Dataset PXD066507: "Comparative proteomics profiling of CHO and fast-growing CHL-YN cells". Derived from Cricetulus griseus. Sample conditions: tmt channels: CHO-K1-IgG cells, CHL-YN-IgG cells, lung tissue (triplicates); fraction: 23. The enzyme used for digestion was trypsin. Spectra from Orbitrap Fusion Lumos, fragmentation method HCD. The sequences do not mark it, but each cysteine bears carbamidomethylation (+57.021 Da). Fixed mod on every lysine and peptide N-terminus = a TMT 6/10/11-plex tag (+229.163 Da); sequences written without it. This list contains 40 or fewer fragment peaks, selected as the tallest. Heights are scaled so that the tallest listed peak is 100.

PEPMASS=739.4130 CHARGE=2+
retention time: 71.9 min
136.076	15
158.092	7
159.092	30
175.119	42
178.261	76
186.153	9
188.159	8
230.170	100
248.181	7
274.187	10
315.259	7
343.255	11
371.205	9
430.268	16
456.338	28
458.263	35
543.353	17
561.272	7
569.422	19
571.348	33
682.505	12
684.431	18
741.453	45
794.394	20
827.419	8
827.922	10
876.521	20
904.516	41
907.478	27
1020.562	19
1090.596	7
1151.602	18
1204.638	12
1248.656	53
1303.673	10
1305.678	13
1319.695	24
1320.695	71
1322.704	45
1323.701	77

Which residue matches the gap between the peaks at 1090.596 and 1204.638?
Gap: 114.042 | Match: asparagine (N) | Residue mass: 114.043

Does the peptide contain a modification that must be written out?
No, nothing to report.

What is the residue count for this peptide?
10 amino acid residues.

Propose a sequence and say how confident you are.
PMILGYWNVR (confidence 0.99)

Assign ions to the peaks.
m/z 136.076: immonium Y
m/z 158.092: y1-17
m/z 159.092: immonium W
m/z 175.119: y1
m/z 230.170: whole tag
m/z 274.187: y2
m/z 371.205: y3-17
m/z 430.268: a2
m/z 458.263: b2
m/z 543.353: a3
m/z 571.348: b3
m/z 684.431: b4
m/z 741.453: b5
m/z 794.394: y6
m/z 876.521: a6
m/z 904.516: b6
m/z 907.478: y7
m/z 1020.562: y8
m/z 1090.596: b7
m/z 1151.602: y9
m/z 1204.638: b8

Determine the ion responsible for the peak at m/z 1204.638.
The ion observed at m/z 1204.638 is b8. It represents the first 8 residues (PMILGYWN), charge 1+.

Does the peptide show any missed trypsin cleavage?
Count: 0.

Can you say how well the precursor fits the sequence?
Since the calculated m/z is 739.4130, the error works out to 0.0 ppm.